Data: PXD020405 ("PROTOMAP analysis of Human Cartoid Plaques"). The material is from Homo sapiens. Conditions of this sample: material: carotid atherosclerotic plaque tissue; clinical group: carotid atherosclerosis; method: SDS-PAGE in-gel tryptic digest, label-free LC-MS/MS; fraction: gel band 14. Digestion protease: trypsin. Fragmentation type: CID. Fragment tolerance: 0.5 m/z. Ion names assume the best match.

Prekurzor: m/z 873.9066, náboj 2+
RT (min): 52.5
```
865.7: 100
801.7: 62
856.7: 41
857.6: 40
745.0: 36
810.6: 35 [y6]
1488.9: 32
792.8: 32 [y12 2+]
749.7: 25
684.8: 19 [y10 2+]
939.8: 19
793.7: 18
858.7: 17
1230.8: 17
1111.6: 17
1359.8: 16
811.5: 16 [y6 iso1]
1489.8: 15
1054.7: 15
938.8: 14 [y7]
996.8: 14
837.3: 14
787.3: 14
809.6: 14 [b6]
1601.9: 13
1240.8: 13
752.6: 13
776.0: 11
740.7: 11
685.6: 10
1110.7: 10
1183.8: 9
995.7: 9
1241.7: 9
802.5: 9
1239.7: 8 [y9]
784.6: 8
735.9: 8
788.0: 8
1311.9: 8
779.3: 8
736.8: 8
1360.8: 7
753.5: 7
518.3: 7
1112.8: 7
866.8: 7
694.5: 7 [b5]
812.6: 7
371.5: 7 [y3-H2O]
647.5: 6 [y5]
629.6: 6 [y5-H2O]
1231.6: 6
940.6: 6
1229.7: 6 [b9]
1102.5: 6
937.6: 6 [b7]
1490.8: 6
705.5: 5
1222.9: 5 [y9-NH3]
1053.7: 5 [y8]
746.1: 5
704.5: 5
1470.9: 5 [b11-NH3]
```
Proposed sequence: YSEKE(cam)DKYEEEIK
Certainty: low
Other candidates: YSEKED(cam)KYEEEIK - very low
Measured neutral mass: 1745.799 Da